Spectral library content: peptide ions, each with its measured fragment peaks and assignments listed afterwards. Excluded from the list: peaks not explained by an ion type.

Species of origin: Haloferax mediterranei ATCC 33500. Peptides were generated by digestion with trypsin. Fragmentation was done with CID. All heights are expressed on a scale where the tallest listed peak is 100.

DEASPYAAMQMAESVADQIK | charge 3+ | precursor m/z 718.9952
72.079 23 immonium V
86.096 32 immonium L/I
88.038 22 a1+
104.052 82 immonium M
147.110 29 y1+
217.080 57 a2+
245.076 100 b2+
258.143 14 int. SVA
288.120 29 a3+
316.115 46 b3+
385.136 21 b4-H2O+
388.252 15 y3+
403.148 39 b4+
403.195 23 int. PYAA
503.287 41 y4+
574.317 43 y5+
675.827 21 y12++
760.420 50 y7+
805.335 27 b8+
876.914 27 y16++
889.462 46 y8+
960.505 41 y9+
1091.531 21 y10+
Confidence: 0.99

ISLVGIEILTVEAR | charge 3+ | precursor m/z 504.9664
72.080 4 immonium V
74.058 5 immonium T
84.044 3 immonium E-H2O
86.096 100 immonium L/I
102.054 4 immonium E
143.117 3 int. GI-CO
171.111 4 int. GI
173.130 4 a2+
201.122 11 b2+
246.155 16 y2+
288.162 3 y5++
296.193 3 b3-H2O+
314.205 4 b3+
335.698 6 y6-H2O++
344.700 6 y6++
375.197 8 y3+
399.220 3 int. VGIE
413.275 8 b4+
452.287 6 b5-H2O+
456.755 5 y8-H2O++
470.298 7 b5+
474.272 13 y4+
541.817 4 y10-H2O++
575.315 28 y5+
688.400 17 y6+
694.417 4 b7-H2O+
712.421 7 b7+
801.469 5 y7+
807.498 3 b8-H2O+
825.500 6 b8+
Confidence: 0.90

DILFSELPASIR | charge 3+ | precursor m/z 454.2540
70.064 45 immonium P
86.096 100 immonium L/I
201.124 33 a2+
229.115 29 b2+
271.172 27 y2-NH3+
272.163 68 y5++
342.199 13 b3+
375.234 18 y3+
543.320 62 y5+
576.298 11 b5+
656.409 14 y6+
705.343 7 b6+
818.410 13 b7+
872.479 17 y8+
Confidence: 0.99